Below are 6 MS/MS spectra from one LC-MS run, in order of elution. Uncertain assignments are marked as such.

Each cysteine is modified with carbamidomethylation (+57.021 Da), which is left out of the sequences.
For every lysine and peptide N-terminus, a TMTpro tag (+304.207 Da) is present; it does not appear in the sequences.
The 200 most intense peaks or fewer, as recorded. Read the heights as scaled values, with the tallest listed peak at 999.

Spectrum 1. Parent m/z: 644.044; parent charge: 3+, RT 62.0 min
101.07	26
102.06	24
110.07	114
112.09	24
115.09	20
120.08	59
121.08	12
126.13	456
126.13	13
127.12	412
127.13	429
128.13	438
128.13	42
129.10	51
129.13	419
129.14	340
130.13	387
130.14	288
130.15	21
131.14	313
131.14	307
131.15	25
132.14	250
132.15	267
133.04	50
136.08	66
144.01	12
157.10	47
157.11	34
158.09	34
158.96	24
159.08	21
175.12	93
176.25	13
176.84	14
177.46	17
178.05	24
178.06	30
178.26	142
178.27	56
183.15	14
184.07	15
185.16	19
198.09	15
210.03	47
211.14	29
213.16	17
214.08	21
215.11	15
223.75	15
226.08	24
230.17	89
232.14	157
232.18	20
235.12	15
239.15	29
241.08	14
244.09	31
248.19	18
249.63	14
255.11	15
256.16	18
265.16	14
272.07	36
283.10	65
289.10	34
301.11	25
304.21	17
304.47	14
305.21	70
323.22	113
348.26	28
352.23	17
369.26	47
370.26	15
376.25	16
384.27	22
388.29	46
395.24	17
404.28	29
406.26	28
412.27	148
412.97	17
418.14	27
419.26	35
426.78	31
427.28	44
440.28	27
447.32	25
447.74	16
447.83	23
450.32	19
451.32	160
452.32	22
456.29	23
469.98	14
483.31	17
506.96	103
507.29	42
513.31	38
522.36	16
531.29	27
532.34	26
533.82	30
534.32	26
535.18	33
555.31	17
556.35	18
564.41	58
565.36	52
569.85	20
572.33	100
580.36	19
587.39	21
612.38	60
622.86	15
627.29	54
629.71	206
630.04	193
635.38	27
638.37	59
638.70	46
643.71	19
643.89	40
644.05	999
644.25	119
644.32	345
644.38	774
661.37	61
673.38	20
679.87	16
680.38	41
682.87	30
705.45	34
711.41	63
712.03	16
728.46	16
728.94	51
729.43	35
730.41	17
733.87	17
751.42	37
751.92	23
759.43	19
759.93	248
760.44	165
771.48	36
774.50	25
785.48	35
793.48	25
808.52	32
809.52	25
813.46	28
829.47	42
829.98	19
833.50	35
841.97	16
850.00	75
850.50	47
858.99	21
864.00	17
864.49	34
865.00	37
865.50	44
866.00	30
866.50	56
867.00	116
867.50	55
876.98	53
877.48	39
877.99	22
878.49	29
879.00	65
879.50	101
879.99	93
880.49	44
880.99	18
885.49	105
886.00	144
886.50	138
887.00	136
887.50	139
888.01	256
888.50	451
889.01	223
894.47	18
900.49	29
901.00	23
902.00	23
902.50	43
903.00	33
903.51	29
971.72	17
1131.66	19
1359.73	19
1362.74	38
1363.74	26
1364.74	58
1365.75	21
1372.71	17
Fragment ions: -
Matches: unknown
Observed mass: 1929.110 Da

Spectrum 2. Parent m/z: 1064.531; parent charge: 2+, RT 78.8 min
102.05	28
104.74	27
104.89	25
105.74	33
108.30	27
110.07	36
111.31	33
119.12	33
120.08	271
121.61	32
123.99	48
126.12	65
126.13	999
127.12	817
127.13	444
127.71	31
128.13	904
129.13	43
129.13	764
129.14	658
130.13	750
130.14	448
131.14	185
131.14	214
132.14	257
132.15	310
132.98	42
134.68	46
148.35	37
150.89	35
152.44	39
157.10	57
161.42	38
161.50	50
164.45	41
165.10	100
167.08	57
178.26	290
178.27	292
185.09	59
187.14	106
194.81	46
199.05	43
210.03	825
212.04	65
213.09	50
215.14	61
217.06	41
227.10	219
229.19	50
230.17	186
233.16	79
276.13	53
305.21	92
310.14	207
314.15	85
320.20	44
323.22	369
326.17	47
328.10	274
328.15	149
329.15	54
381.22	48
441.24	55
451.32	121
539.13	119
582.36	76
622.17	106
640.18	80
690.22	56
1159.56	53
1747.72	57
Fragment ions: -
Matches: not identified
Observed mass: 2127.047 Da

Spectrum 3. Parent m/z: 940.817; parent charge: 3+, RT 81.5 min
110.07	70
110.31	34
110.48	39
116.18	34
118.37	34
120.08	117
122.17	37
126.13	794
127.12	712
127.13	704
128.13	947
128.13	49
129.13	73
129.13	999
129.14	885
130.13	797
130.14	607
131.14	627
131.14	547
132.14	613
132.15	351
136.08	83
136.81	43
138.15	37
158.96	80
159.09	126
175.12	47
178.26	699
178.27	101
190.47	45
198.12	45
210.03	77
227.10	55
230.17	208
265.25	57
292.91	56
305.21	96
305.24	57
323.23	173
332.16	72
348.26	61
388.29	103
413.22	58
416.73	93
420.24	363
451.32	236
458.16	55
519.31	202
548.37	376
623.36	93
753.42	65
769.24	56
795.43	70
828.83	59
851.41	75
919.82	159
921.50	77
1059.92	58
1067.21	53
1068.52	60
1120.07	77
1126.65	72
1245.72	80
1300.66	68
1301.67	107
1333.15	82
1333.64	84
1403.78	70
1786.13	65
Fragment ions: y(1) +R 175.12, y(6) 1126.65, y(8) +YN 1403.78, y(9)++ +W 795.43, b(1) +D 420.24, b(2) +V 519.31, b(6) 921.50, b(7) +M(ox) 1068.52, internal PFS 332.16, immonium F 120.08, immonium Y 136.08, immonium W 159.09, intact tag 305.21, reporter ion 126.13, reporter ion 127.12, reporter ion 127.13, reporter ion 128.13, reporter ion 128.13, reporter ion 129.13, reporter ion 129.13, reporter ion 129.14, reporter ion 130.13, reporter ion 130.14, reporter ion 131.14, reporter ion 131.14, reporter ion 132.14, reporter ion 132.15
Matches:
  DVPFSAM(ox)YWYNYENLKR	0.90
Observed mass: 2819.429 Da

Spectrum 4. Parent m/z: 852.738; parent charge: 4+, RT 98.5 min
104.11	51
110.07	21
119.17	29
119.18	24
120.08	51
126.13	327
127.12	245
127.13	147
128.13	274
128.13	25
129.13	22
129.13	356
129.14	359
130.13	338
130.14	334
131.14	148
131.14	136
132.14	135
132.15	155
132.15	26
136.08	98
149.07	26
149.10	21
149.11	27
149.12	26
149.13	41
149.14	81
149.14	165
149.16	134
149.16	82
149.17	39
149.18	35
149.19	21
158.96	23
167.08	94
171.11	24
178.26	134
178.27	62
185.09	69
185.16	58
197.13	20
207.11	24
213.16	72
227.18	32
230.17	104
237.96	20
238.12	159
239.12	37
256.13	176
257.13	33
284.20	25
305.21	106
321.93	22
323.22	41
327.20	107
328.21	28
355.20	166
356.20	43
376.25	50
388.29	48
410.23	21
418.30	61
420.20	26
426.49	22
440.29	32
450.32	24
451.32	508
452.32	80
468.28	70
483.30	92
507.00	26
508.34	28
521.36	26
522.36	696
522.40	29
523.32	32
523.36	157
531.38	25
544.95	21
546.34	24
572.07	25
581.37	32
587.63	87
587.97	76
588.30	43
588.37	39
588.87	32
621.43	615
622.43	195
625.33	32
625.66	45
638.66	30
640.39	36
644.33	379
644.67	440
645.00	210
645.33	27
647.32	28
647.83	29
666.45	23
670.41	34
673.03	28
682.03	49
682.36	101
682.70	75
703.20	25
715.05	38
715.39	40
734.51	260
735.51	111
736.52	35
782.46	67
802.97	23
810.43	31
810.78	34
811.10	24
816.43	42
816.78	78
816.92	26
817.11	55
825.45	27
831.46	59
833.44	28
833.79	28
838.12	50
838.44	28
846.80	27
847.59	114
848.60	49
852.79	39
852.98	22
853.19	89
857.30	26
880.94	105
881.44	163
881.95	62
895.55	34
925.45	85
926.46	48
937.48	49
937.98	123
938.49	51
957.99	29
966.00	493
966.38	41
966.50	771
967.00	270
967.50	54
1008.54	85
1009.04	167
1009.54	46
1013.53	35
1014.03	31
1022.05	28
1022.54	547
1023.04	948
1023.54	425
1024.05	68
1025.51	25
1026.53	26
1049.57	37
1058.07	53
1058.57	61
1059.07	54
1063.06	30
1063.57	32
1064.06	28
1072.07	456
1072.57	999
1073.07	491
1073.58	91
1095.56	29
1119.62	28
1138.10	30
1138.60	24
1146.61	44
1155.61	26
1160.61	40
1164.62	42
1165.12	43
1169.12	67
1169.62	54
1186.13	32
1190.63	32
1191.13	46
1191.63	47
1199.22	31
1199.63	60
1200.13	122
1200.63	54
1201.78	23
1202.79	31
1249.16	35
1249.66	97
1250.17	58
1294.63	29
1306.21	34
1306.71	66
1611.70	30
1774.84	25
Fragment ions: y(1) +K 451.32, y(2) +A 522.36, y(3) +V 621.43, y(4) +I 734.51, y(5) +L 847.59, y(9) 1201.78, b(1) +A 376.25, b(2) +F 523.32, b(5) +SEA 810.43, b(6) +D 925.45, b(17)-NH3++ 1095.56, internal PSA-H2O 238.12, internal PSA 256.13, internal LGL 284.20, internal VPSA 355.20, internal PSAVL 468.28, internal PSAVLI 581.37, immonium F 120.08, intact tag 305.21, reporter ion 126.13, reporter ion 127.12, reporter ion 127.13, reporter ion 128.13, reporter ion 128.13, reporter ion 129.13, reporter ion 129.13, reporter ion 129.14, reporter ion 130.13, reporter ion 130.14, reporter ion 131.14, reporter ion 131.14, reporter ion 132.14, reporter ion 132.15, reporter ion 132.15, internal PSA-H2O isotope 239.12, internal PSA isotope 257.13, internal VPSA isotope 356.20, y(1) isotope 452.32, y(2) isotope 523.36, y(3) isotope 622.43, y(4) isotope 735.51, y(4) 2nd isotope 736.52, y(5) isotope 848.60, b(6) isotope 926.46
Matches:
  AFSEADM(ox)ERPLQELGLVPSAVLIVAK	0.85
Observed mass: 3406.923 Da

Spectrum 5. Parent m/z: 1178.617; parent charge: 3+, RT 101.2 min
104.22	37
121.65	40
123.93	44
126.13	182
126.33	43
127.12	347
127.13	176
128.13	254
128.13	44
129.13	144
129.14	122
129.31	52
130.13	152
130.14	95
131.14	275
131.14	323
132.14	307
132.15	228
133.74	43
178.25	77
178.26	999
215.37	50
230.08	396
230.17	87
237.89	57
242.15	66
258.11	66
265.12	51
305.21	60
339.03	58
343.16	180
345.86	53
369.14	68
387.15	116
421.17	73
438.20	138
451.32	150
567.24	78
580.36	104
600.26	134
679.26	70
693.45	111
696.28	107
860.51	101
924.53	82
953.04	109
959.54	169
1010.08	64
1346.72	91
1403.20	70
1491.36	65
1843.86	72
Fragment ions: -
Matches: unassigned
Observed mass: 3532.829 Da

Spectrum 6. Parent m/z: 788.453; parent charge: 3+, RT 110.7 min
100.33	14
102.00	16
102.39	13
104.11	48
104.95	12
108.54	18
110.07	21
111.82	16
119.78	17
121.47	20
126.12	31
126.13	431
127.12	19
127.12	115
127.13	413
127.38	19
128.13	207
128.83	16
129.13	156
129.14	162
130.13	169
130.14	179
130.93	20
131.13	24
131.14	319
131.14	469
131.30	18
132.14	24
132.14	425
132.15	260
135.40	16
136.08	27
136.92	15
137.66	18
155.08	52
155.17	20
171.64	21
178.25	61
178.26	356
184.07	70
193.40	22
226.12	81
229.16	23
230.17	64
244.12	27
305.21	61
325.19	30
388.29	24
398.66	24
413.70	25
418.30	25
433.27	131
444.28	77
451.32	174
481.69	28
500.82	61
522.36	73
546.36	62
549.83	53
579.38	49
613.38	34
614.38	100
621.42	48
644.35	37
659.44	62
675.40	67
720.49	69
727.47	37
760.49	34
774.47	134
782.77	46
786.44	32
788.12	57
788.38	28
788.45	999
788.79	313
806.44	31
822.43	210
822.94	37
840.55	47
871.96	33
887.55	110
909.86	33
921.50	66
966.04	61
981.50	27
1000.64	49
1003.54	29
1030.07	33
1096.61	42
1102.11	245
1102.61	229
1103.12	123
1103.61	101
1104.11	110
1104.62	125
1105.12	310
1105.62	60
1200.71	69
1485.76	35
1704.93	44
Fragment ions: -
Matches: no confident match
Observed mass: 2362.337 Da

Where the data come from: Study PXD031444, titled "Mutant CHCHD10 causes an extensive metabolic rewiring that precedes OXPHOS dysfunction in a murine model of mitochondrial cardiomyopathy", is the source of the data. Species sampled: Mus musculus. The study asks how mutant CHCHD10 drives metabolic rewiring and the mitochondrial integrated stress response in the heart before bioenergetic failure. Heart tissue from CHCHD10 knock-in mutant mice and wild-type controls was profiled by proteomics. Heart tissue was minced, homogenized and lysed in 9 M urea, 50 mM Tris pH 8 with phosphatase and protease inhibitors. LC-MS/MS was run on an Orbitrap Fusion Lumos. Experimental condition: material: heart. Digested with trypsin. Recorded with HCD fragmentation (instrument: Orbitrap Fusion Lumos).